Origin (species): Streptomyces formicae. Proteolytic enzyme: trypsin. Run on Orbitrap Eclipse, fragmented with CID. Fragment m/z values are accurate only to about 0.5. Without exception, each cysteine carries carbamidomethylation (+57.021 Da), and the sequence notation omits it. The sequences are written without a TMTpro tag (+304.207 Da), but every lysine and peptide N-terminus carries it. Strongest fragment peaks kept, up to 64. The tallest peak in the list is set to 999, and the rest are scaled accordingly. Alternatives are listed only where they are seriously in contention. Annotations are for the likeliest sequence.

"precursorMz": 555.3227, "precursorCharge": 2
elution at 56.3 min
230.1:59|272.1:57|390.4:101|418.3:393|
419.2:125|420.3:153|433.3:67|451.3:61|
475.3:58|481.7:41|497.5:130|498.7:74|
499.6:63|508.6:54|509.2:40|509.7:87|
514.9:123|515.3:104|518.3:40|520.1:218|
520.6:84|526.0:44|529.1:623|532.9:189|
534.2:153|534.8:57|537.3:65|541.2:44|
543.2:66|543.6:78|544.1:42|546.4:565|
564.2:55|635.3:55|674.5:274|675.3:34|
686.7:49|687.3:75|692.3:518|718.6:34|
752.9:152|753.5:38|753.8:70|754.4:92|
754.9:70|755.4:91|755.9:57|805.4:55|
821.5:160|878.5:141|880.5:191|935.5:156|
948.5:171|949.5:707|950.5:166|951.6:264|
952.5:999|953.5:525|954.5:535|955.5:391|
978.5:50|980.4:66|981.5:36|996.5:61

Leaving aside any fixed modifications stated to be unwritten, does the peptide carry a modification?
No modification to report.

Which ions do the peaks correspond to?
564.2 y5
635.3 y6 +A
692.3 y7 +G
418.3 b1 +I
475.3 b2 +G
674.5 b4 +AQ
821.5 b5 +F
878.5 b6 +G
935.5 b7 +G
272.1 y3-NH3
390.4 a1
518.3 a3

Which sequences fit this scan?
1. IGAQFGGR (prob. 0.99)

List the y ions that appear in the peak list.
y5, y6 and y7.

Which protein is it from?
Chromosomal replication initiator protein DnaA (dnaA, A0A291QBA1), residues 557 to 564.

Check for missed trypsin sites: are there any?
No missed sites.

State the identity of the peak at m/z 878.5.
m/z 878.5 is identified as b6, representing the first 6 residues (IGAQFG), charge 1+.